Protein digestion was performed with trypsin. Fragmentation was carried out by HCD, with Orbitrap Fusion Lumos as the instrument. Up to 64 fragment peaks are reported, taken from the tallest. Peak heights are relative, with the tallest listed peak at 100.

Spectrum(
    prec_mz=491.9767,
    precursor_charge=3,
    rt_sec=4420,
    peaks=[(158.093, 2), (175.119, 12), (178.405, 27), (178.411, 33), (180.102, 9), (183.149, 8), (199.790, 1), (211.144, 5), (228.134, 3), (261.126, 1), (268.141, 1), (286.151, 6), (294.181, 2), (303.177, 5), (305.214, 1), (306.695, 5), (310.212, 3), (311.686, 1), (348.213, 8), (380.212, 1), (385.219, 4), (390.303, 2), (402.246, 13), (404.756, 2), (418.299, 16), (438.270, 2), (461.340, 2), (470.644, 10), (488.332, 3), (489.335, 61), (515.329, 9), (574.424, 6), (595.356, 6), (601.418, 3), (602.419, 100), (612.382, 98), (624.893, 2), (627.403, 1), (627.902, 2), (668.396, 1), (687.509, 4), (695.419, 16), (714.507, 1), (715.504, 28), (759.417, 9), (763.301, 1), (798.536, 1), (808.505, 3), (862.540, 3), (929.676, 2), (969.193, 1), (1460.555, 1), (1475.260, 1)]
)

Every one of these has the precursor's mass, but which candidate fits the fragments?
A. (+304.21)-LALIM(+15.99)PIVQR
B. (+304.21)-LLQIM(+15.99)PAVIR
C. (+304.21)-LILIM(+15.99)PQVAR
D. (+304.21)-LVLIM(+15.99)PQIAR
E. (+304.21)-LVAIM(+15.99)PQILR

Which one? A, (+304.21)-LALIM(+15.99)PIVQR. Looking at matched b and y ions, we get 13 for A, 2 for B, 2 for C, 2 for D and 2 for E.

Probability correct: 0.99
Ion assignments: 158.09 y(1)-NH3 | 175.12 y(1) | 183.15 int PI-CO | 211.14 int PI | 228.13 int VQ | 261.13 int IM(+15.99) | 286.15 y(2)-NH3 | 303.18 y(2) | 305.21 whole tag | 306.70 y(5) 2+ | 310.21 int PIV | 348.21 y(6)-CH4SO 2+ | 380.21 y(6) 2+ | 385.22 y(3)-NH3 | 390.30 a(1) | 402.25 y(3) | 418.30 b(1) | 438.27 int PIVQ | 461.34 a(2) | 470.64 p-CH4SO 3+ | 489.34 b(2) | 515.33 y(4) | 574.42 a(3) | 595.36 y(5)-NH3 | 602.42 b(3) | 612.38 y(5) | 687.51 a(4) | 695.42 y(6)-CH4SO | 715.50 b(4) | 759.42 y(6) | 798.54 b(5)-CH4SO | 808.51 y(7)-CH4SO | 862.54 b(5)